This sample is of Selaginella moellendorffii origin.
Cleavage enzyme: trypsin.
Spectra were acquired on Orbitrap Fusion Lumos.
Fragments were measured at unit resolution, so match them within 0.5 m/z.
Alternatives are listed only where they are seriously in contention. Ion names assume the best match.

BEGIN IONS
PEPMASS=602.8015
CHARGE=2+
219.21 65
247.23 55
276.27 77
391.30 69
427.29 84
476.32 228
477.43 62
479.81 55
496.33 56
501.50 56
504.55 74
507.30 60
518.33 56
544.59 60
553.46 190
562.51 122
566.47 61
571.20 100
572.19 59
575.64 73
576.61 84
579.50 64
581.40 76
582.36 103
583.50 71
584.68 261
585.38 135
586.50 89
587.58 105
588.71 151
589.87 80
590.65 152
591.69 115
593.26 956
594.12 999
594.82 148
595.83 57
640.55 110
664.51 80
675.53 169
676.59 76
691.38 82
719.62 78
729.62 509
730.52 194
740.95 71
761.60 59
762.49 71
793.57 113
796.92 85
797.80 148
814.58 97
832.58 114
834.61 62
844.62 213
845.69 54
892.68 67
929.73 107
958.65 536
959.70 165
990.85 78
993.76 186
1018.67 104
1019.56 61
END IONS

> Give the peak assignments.
y2 276.27
y3 391.30
y4 504.55
y6 729.62
y7 844.62
y8 958.65
y9++ 553.46
b2 247.23
b4 476.32
b7 814.58
b8 929.73
a2 219.21
precursor-H2O++ 594.12
b4 iso1 477.43
y6 iso1 730.52
y7 iso1 845.69
y8 iso1 959.70

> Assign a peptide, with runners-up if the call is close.
VFNDPQLDTR
Estimated confidence: near certain

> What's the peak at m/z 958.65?
m/z 958.65 is labelled y8, which refers to the last 8 residues (NDPQLDTR), charge 1+.

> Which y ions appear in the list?
y2, y3, y4, y6, y7, y8 and y9.